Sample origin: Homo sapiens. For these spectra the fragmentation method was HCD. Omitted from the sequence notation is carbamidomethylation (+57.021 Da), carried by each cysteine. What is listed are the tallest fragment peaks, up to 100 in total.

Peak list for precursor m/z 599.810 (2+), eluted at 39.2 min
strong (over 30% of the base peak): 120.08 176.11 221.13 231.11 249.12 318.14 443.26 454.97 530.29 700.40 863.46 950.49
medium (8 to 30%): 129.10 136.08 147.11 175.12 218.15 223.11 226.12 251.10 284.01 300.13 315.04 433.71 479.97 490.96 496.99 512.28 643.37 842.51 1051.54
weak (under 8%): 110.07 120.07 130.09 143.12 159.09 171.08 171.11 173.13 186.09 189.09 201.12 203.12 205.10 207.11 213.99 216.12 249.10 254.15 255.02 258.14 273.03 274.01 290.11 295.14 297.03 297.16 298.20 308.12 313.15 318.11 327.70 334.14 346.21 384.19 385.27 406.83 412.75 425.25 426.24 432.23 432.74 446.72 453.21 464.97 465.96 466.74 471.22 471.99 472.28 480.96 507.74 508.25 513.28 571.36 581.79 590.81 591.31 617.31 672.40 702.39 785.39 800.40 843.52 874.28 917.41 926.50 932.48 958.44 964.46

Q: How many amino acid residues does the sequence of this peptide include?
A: Peptide length = 11 residues.

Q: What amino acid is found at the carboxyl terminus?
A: K, lysine.

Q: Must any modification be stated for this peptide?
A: Nope.

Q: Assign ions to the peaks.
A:
- 147.11: y1 +K
- 218.15: y2 +A
- 346.21: y3 +Q
- 443.26: y4 +P
- 530.29: y5 +S
- 643.37: y6 +I
- 700.40: y7 +G
- 863.46: y8 +Y
- 950.49: y9 +S
- 1051.54: y10 +T
- 249.12: b2 +FT
- 129.10: y1-H2O
- 130.09: y1-NH3
- 201.12: y2-NH3
- 425.25: y4-H2O
- 512.28: y5-H2O
- 932.48: y9-H2O
- 466.74: y9-H2O++
- 231.11: b2-H2O
- 318.14: b3-H2O
- 221.13: a2
- 143.12: internal-GI-CO
- 171.08: internal-TS-H2O
- 171.11: internal-GI
- 189.09: internal-TS
- 223.11: internal-SY-CO
- 226.12: internal-PQ
- 251.10: internal-SY
- 258.14: internal-GIS
- 290.11: internal-SYG-H2O
- 295.14: internal-SPQ-H2O
- 297.16: internal-PQA
- 308.12: internal-SYG
- 313.15: internal-SPQ
- 384.19: internal-SPQA
- 120.08: imm(F)
- 136.08: imm(Y)

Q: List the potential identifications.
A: FTSYGISPQAK
Chance of being right: 0.99
Other contenders: none

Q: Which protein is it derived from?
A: Tubulin polyglutamylase complex subunit 2 (TPGS2, Q68CL5), residues 209 to 219.

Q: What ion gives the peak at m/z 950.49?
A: At m/z 950.49 the ion is y9, which denotes the last 9 residues (SYGISPQAK), charge 1+.

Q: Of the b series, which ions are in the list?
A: b2.

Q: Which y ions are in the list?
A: y1, y2, y3, y4, y5, y6, y7, y8, y9 and y10.